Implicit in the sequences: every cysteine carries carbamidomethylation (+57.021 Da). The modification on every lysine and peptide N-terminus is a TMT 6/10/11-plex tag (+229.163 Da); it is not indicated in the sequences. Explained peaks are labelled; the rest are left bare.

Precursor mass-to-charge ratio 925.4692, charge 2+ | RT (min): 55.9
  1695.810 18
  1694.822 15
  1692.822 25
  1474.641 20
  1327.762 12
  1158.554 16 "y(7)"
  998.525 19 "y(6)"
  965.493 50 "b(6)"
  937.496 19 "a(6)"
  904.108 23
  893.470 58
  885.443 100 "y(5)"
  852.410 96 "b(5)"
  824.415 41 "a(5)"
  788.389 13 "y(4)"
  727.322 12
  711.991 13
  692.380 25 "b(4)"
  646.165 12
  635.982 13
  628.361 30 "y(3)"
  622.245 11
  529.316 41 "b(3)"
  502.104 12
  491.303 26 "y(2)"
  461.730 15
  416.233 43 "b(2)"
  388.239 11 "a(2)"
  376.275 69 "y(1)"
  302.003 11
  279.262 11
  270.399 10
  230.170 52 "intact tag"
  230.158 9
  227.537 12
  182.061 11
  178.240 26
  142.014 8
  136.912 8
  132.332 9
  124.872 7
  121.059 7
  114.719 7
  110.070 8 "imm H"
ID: GELYCLPCHDK
Estimated probability: 99%
Modified residues: only the fixed ones | Chemical formula: C75[13C]8H130N18[15N]2O23S2 | Monoisotopic mass: 1848.9268 Da | Mass error: -1.6 ppm | Share of listed intensity explained: 63% | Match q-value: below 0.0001 | Order taken from the database: G1-E2

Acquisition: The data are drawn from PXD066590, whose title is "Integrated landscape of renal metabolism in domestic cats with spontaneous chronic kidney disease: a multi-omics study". Derived from Felis catus. Sample conditions: material: kidney cortex. Proteins were subjected to digestion with trypsin. The mass spectrometer used for acquisition was Orbitrap Fusion Lumos.